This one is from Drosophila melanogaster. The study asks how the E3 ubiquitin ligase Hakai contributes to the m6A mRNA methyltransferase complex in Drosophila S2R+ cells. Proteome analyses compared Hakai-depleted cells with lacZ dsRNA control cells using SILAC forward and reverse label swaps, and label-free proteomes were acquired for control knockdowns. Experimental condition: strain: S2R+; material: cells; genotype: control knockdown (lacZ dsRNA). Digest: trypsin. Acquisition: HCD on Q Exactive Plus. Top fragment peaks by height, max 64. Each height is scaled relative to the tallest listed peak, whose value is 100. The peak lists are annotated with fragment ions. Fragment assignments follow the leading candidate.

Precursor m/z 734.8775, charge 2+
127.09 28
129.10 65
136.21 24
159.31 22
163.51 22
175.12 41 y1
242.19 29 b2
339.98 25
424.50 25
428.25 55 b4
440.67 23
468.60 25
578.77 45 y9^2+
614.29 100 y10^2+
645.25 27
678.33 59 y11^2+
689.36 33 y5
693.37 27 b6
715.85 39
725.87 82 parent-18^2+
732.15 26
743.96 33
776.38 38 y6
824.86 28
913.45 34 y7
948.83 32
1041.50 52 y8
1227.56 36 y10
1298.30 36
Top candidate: IKADQHSQEKER - firm, 99%
Molecular formula: C60H101N21O22
Intensity explained: 57%
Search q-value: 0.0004
Protein match: Rho-associated protein kinase (Rok, Q9U779)
Protein's organism: Drosophila melanogaster
Order taken from the database: Q8-E11